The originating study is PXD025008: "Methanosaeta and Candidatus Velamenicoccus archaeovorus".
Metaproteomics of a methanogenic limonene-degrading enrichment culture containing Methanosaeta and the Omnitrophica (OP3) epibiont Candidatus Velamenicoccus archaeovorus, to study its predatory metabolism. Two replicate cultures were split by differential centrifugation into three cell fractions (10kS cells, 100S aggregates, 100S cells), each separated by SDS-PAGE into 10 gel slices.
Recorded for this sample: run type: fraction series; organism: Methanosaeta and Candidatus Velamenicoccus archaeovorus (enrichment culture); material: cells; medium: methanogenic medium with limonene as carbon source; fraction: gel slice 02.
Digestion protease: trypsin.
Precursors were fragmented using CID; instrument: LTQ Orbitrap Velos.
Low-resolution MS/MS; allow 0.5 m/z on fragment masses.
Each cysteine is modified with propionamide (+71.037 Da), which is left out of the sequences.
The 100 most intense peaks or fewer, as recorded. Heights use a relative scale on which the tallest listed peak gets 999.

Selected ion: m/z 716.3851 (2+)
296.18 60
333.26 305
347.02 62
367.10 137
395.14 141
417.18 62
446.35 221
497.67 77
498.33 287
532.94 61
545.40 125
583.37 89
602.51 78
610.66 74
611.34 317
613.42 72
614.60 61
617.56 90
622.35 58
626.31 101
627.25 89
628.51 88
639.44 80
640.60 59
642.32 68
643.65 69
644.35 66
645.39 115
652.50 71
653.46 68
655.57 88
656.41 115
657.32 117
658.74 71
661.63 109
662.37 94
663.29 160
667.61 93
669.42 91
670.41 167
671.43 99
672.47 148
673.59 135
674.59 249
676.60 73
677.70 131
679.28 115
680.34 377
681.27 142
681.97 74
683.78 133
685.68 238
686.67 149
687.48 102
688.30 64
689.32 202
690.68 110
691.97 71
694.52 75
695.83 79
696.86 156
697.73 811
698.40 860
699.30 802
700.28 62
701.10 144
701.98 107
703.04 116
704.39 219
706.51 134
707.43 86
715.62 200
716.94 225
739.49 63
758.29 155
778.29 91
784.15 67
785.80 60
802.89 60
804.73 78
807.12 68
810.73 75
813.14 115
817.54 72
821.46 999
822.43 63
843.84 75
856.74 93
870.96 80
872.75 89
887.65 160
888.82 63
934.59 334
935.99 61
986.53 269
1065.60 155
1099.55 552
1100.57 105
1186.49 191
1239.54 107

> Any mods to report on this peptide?
Yes, it has cyclisation to pyroglutamate on the N-terminus.

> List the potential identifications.
[-17.0265]-QIAAMIFEVISAR (99%)

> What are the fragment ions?
y3 333.26 | y4 446.35 | y5 545.40 | y6 674.59 | y7 821.46 | y8 934.59 | y9 1065.60 | b3 296.18 | b4 367.10 | b5 498.33 | b6 611.34 | b7 758.29 | b8 887.65 | b9 986.53 | b10 1099.55 | b11 1186.49 | y6-H2O 656.41 | y7 M+1 822.43 | b8 M+1 888.82 | b10 M+1 1100.57